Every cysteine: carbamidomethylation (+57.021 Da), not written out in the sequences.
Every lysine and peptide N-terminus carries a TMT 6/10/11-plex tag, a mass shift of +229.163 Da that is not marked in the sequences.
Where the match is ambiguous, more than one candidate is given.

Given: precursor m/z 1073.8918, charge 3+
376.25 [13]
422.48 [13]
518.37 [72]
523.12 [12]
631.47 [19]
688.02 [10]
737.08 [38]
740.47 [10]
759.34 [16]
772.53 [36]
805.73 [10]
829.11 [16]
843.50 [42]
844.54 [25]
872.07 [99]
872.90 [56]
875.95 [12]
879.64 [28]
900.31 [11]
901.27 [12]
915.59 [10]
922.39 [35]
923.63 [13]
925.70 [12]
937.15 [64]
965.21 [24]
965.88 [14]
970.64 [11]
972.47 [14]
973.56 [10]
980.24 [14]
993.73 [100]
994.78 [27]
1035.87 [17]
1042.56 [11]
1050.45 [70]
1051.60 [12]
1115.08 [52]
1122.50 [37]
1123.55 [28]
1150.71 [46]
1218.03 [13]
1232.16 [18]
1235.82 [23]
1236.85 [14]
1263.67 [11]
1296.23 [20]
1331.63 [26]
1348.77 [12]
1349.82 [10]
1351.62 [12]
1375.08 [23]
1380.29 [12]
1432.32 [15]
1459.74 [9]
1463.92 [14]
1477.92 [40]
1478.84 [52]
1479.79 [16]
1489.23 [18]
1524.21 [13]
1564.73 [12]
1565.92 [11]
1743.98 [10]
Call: VIVWDSFWGSAPPAEQTFEPCPLK (60%)
Precursor neutral mass: 3218.654 Da
Peak identities:
376.25 [13] y1
422.48 [13] y5++
518.37 [72] ?
523.12 [12] ?
631.47 [19] ?
688.02 [10] ?
737.08 [38] ?
740.47 [10] ?
759.34 [16] ?
772.53 [36] ?
805.73 [10] ?
829.11 [16] ?
843.50 [42] y5
844.54 [25] y5 13C
872.07 [99] y13++ or b14++
872.90 [56] ?
875.95 [12] ?
879.64 [28] ?
900.31 [11] ?
901.27 [12] ?
915.59 [10] ?
922.39 [35] ?
923.63 [13] ?
925.70 [12] ?
937.15 [64] ?
965.21 [24] ?
965.88 [14] ?
970.64 [11] y16-H2O++
972.47 [14] y6
973.56 [10] y6 13C
980.24 [14] ?
993.73 [100] ?
994.78 [27] ?
1035.87 [17] ?
1042.56 [11] ?
1050.45 [70] ?
1051.60 [12] ?
1115.08 [52] ?
1122.50 [37] ?
1123.55 [28] ?
1150.71 [46] ?
1218.03 [13] ?
1232.16 [18] ?
1235.82 [23] ?
1236.85 [14] ?
1263.67 [11] ?
1296.23 [20] ?
1331.63 [26] ?
1348.77 [12] y9
1349.82 [10] y9 13C
1351.62 [12] ?
1375.08 [23] ?
1380.29 [12] ?
1432.32 [15] ?
1459.74 [9] b11-H2O or y10-H2O
1463.92 [14] ?
1477.92 [40] y10 or b11
1478.84 [52] ?
1479.79 [16] ?
1489.23 [18] ?
1524.21 [13] ?
1564.73 [12] ?
1565.92 [11] ?
1743.98 [10] ?

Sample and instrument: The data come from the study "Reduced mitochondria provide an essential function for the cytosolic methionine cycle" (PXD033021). The material is from Paratrimastix pyriformis. Digestion was done with trypsin. Spectra were recorded on Orbitrap Fusion using CID fragmentation. Low-resolution MS/MS; allow 0.5 m/z on fragment masses.